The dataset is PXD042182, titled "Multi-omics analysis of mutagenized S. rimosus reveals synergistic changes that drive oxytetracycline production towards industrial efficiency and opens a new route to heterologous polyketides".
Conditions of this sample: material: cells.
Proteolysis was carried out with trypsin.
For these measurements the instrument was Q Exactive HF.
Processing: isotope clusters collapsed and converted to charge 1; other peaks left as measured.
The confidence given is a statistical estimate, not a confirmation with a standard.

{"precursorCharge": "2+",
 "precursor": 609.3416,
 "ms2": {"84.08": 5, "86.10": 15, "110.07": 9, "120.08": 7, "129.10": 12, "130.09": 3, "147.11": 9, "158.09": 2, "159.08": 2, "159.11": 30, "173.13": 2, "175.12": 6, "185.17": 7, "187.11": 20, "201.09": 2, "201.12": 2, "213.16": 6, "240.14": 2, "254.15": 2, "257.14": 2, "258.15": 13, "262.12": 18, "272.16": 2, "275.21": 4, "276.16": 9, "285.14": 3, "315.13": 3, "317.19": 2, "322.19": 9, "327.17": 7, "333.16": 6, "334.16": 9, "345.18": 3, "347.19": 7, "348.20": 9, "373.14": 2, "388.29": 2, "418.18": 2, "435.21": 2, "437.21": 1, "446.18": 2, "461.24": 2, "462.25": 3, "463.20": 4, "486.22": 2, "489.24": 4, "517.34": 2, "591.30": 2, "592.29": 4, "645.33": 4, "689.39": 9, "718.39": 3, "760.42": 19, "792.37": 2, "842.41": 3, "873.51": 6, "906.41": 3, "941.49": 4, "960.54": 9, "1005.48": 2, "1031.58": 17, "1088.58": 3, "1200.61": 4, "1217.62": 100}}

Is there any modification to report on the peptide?
No, none to report.

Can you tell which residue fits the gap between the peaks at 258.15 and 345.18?
The spacing comes out at 87.03. That corresponds to serine (S), residue mass 87.03.

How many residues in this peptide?
Its length is 12 residues.

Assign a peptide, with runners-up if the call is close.
SVASIAGDEIKK
Assignment confidence: almost certain

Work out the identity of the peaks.
159.11 → a2
187.11 → b2
760.42 → y7
1031.58 → y10
86.10 → Imm-L/I
258.15 → b3
129.10 → y1-18
147.11 → y1
689.39 → y6
960.54 → y9
327.17 → b4-18
873.51 → y8
84.08 → Imm-K-17
275.21 → y2
345.18 → b4
130.09 → y1-17
373.14 → AGDE internal
254.15 → ASI-18 internal
517.34 → y4
272.16 → ASI internal
240.14 → b3-18
388.29 → y3

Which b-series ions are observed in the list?
b2, b3 and b4.

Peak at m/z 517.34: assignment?
m/z 517.34 corresponds to y4, i.e. the last 4 residues (EIKK), charge 1+.

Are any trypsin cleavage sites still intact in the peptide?
Uncut after K11; total 1.

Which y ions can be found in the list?
y1, y2, y3, y4, y6, y7, y8, y9 and y10.